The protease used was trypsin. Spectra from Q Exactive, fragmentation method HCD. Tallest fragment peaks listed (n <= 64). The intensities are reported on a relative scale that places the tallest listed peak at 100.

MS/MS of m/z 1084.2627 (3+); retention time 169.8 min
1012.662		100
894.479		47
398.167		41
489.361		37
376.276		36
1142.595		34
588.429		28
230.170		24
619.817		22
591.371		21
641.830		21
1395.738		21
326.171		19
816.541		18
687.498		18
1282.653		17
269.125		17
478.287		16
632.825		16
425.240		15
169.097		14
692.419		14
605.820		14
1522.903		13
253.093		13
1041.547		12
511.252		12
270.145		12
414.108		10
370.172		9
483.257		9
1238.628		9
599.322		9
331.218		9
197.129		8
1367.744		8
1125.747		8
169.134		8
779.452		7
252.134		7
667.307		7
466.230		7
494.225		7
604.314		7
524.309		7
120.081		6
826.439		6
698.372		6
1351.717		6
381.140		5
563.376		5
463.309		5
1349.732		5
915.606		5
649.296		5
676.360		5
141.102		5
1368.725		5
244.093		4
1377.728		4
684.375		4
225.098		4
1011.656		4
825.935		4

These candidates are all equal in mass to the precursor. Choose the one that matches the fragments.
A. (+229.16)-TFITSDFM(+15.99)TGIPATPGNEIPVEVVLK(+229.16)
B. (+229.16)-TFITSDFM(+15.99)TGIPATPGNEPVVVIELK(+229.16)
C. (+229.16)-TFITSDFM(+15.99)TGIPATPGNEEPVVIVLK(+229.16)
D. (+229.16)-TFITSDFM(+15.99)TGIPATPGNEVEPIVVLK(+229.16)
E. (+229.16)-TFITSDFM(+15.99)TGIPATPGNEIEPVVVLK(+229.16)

A

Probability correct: 98%
Marked peaks:
Imm-F 120.081
internal PA-CO 141.102
internal PA 169.097
internal PV-CO 169.134
internal PV 197.129
whole tag 230.170
internal NE 244.093
internal PAT-H2O 252.134
internal PGN 269.125
internal PAT 270.145
internal PVE 326.171
b1+ 331.218
internal TPGN 370.172
y1+ 376.276
internal PGNE 398.167
internal PVEV 425.240
b2+ 478.287
y2+ 489.361
internal PGNEI 511.252
internal PVEVV 524.309
y8++ 563.376
y3+ 588.429
b3+ 591.371
y4+ 687.498
b4+ 692.419
b5+ 779.452
y5+ 816.541
b6+ 894.479
y6+ 915.606
y7+ 1012.662
b7+ 1041.547
y8+ 1125.747
b10-CH4SO+ 1282.653
b11-CH4SO+ 1395.738
y12+ 1522.903